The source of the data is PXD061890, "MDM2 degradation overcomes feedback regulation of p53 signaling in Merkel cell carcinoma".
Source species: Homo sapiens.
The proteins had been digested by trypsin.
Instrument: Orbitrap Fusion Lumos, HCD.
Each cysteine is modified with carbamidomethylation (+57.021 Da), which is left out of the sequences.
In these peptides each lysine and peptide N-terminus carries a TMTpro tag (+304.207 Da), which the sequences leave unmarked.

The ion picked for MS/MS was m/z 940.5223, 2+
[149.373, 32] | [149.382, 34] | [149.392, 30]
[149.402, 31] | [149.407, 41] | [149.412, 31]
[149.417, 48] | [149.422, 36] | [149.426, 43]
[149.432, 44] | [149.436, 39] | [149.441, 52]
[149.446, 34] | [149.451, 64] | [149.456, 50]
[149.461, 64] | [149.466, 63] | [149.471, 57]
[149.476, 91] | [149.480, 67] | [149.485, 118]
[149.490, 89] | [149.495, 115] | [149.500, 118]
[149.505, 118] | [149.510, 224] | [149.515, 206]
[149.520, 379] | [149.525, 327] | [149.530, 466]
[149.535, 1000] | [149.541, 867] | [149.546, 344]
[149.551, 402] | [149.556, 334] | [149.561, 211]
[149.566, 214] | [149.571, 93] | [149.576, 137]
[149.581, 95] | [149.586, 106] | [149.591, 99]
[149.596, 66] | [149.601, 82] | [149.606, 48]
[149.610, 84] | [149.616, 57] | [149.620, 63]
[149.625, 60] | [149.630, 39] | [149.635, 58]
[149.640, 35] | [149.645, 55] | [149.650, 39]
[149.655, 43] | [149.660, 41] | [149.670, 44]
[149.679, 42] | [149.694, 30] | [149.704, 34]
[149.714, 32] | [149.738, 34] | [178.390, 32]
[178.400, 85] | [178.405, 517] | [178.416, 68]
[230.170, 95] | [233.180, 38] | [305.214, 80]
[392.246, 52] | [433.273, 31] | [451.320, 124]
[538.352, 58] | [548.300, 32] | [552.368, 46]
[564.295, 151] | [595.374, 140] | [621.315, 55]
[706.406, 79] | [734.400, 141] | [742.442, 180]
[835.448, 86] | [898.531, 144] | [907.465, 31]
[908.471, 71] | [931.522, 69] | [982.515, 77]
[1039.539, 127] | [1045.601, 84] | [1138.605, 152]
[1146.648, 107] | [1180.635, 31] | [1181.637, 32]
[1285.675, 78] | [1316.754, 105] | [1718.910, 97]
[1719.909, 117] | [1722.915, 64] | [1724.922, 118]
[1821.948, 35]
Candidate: SGDGITFGVFGSK (99%)
Chemical formula: C73[13C]14H136N16[15N]4O25
Matched intensity: 18%
Cleavages seen: 11 of 12
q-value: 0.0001
Ion assignments: 742.44: y4, 1138.61: b9, 564.30: b3, 898.53: y6, 734.40: b5, 595.37: y3, 1039.54: b8, 451.32: y1, 1146.65: y8, 1316.75: y10, 835.45: b6, 1045.60: y7, 305.21: whole tag, 706.41: a5, 1285.68: b10, 982.52: b7, 931.52: precursor-H2O(2+), 538.35: y2, 621.32: b4, 392.25: b1